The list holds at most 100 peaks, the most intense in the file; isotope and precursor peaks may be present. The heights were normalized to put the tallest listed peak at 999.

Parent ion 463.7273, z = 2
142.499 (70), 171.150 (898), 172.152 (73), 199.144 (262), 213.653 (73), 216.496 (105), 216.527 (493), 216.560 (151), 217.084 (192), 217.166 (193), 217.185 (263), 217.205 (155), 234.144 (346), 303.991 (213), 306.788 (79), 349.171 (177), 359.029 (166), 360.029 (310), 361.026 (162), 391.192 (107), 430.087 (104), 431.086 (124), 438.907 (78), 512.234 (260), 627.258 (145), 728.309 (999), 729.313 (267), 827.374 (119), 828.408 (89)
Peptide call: VVTDYDSK, probability 99%
Mods: none
Formula: C40H63N9O16
Precursor error: +0.8 ppm
Matched intensity: 56%
Identified fragments:
a2+ 171.150
a2+ isotope 172.152
b2+ 199.144
int(TD) 217.084
y2+ 234.144
y3+ 349.171
y4+ 512.234
y5+ 627.258
y6+ 728.309
y6+ isotope 729.313
y7+ 827.374

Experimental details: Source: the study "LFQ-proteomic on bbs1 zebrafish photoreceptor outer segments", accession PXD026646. The sample under study is from Danio rerio. Digestion: trypsin. Instrument: Q Exactive HF, HCD.